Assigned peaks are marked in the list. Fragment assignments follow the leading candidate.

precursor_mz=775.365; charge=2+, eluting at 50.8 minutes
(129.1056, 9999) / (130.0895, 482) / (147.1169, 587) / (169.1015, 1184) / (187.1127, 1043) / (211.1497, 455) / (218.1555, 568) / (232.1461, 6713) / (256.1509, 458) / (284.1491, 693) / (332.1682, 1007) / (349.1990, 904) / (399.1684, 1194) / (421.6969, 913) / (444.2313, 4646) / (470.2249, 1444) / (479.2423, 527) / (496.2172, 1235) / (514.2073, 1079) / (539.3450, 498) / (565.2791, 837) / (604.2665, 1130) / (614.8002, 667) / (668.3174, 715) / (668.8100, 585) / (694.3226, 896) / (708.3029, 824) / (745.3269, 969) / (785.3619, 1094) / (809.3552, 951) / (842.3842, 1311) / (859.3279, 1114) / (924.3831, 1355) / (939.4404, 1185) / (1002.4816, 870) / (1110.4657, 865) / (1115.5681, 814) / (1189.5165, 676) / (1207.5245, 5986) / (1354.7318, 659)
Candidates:
* (+42.01)-VSDPAVPPGEDPDGR - 60%
Neutral mass: 1548.715 Da

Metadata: Sample organism: Homo sapiens. Precursor fragmentation: HCD.